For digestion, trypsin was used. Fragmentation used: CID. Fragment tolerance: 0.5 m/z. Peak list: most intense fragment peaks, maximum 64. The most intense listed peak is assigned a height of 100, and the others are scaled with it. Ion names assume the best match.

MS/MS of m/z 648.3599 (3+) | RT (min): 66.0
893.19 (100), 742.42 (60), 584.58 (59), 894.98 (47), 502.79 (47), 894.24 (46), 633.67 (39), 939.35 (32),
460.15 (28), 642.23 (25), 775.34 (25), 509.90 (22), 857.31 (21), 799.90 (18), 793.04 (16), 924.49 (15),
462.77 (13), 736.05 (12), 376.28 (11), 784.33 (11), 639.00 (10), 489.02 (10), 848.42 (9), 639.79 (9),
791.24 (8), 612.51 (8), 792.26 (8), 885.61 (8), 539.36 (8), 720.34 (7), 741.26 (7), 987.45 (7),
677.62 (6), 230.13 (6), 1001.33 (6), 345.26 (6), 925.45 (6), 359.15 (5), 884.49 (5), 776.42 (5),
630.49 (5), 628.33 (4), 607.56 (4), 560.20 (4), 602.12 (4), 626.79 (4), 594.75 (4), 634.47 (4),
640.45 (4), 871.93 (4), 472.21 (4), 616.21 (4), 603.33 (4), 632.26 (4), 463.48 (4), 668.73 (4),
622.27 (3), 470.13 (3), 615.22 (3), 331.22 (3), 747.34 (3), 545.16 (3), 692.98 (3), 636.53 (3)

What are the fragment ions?
742.42 [y11^2]; 502.79 [b7^2]; 939.35 [y6]; 460.15 [b2]; 775.34 [b12-18^2]; 799.90 [y12^2]; 376.28 [y1]; 784.33 [b12^2]; 848.42 [b6]; 791.24 [b5]; 612.51 [y9^2]; 720.34 [b4]; 741.26 [y4]; 345.26 [b1]; 359.15 [y1-17]; 640.45 [y3]; 622.27 [y3-18]

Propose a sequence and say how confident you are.
1) [TMT6plex]-DDFIAGRPTTTYK[TMT6plex] | 99%